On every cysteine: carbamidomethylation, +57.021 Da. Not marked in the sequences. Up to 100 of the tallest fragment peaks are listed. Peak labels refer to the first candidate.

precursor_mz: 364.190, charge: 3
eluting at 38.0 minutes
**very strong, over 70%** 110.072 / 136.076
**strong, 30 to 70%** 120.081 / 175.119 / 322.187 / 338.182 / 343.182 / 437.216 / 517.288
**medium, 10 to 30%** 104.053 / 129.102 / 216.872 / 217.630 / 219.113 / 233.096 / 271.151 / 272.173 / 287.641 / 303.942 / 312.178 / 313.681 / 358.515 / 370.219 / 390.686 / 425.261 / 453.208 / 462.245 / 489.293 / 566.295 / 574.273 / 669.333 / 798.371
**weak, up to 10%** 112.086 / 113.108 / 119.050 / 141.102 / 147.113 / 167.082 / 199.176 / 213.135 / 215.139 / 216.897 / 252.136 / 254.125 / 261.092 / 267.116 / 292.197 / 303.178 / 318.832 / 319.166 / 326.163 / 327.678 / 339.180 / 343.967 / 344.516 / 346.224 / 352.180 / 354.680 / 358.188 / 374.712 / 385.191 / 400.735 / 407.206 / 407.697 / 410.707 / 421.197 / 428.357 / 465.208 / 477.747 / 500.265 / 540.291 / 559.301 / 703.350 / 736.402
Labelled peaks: y(1) (175.119); y(2) (322.187); y(3) (437.216); y(3)++ (219.113); y(4) (574.273); y(4)++ (287.641); y(6)++ (410.707); b(2) (271.151); b(3) (370.219); b(4) (517.288); b(5)++ (327.678); b(6)++ (385.191); b(2)-NH3 (254.125); b(4)-NH3 (500.265); b(5)-NH3++ (319.166); a(4) (489.293); precursor-H2O+++ (358.188); precursor-NH3+++ (358.515); Imm-H (110.072); Imm-R-NH3 (112.086); Imm-F (120.081)
Possible peptides:
* NRVFHDFR, 99%
Formula: C49H71N17O12 | Bond coverage: 6 of 7 | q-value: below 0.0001 | From protein: Probable ATP-dependent RNA helicase DDX6 (Ddx6, P54823) | Protein positions: 374-381
Probable second peptide in the scan: YMEEDLHR (3+, m/z 364.83): y(2) (312.178); y(3) (425.261); y(4) (540.291); y(5) (669.333); y(6) (798.371)

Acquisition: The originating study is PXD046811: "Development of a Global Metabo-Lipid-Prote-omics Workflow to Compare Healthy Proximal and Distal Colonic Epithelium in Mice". The biological source of the sample is Mus musculus. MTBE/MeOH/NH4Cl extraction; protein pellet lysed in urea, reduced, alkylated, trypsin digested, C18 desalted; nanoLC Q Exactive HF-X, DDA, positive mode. Recorded for this sample: genotype: wild type; health: healthy. Digested with trypsin. MS2 spectra: HCD, acquired on Q Exactive HF-X.